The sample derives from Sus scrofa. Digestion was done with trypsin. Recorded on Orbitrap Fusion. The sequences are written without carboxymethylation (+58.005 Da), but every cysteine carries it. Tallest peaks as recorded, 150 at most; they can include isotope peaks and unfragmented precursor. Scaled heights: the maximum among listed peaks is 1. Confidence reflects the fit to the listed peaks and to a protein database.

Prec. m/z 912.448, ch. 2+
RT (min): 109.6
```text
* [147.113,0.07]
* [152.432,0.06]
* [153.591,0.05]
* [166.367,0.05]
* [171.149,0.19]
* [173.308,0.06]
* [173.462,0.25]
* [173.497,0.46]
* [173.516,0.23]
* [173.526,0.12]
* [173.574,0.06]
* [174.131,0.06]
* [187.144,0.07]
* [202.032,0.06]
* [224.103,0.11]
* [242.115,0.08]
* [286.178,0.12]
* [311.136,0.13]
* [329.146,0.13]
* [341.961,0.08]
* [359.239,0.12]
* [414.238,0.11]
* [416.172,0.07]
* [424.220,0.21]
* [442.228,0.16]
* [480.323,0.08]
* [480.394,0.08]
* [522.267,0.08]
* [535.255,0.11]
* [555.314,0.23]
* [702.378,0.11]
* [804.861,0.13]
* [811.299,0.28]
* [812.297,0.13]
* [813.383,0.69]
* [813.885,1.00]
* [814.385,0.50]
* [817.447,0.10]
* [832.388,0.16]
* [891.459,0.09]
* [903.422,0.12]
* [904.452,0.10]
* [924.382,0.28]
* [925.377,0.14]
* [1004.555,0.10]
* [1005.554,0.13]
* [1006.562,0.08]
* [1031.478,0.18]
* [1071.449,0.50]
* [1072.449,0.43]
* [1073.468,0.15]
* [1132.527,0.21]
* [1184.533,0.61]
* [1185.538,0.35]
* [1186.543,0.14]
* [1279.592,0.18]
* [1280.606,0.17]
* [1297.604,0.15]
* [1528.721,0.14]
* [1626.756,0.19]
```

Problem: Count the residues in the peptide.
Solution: Length: 16 residues.

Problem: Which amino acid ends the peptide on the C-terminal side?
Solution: Lysine, written K.

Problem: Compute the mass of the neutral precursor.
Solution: Multiplying (m/z − 1.00728) by 2 gives a neutral mass of 1822.881 Da.

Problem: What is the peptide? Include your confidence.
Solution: VVPGSSILFLCDMQEK
Conf.: 99%
Lower-ranked matches: -

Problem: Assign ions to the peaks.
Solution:
ion	m/z
y14^2 iso1	813.885
y14^2	813.383
y9	1184.533
y14^2 iso2	814.385
y8	1071.449
y8 iso1	1072.449
y9 iso1	1185.538
y7	924.382
y6	811.299
internal PGSSIL	555.314
a2	171.149
internal PGSSI	442.228
y9 iso2	1186.543
y7 iso1	925.377
y6 iso1	812.297
internal PGSS	329.146
y14-NH3^2	804.861
y4	535.255
internal PGS-H2O	224.103
internal PGS	242.115
y1	147.113

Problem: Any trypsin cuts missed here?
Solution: No.

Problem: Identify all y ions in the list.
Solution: y1, y4, y6, y7, y8, y9 and y14.

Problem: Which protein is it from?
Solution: Isochorismatase domain containing 2 (ISOC2, A0A5G2QW66), residues 11 to 26.